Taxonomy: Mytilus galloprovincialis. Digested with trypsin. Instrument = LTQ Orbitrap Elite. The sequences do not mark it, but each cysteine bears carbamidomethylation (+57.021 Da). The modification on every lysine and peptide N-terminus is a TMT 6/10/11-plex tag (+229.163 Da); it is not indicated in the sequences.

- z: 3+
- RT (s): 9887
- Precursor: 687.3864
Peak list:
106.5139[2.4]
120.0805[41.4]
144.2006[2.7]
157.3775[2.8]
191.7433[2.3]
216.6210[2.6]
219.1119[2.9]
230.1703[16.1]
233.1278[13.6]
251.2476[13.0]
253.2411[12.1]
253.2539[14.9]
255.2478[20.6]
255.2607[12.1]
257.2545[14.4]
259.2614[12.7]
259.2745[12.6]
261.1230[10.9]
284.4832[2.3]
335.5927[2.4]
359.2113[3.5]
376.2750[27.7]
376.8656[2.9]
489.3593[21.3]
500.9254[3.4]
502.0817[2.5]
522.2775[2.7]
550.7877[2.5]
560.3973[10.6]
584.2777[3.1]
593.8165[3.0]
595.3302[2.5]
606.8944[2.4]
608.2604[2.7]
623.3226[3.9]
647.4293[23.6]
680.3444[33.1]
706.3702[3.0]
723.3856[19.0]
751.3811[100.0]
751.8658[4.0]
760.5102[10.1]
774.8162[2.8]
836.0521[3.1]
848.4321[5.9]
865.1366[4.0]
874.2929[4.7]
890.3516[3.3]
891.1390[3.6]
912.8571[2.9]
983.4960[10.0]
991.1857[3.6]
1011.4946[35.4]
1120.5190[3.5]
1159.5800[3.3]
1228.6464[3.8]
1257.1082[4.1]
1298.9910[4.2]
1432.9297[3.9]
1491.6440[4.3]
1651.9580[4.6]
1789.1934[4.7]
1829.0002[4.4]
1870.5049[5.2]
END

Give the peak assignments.
376.2750 [y(1) +K], 489.3593 [y(2) +L], 560.3973 [y(3) +A], 647.4293 [y(4) +S], 760.5102 [y(5) +I], 359.2113 [b(1) +E], 522.2775 [b(2) +Y], 623.3226 [b(3) +T], 680.3444 [b(4) +G], 751.3811 [b(5) +A], 848.4321 [b(6) +P], 1011.4946 [b(7) +Y], 595.3302 [a(3)], 723.3856 [a(5)], 983.4960 [a(7)], 219.1119 [int(FA)], 233.1278 [int(PY-CO)], 261.1230 [int(PY)], 120.0805 [immonium F], 230.1703 [cleaved tag]

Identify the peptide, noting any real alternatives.
EYTGAPYFAAISALK
Certainty: secure, 99%
Competing matches: none found

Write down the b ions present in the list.
b1, b2, b3, b4, b5, b6 and b7.

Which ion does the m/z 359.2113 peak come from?
m/z 359.2113: b(1), the first residue (E), charge 1+.

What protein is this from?
ATP-dependent (S)-NAD(P)H-hydrate dehydratase (MGAL_10B024099, A0A8B6GZX8), residues 70 to 84.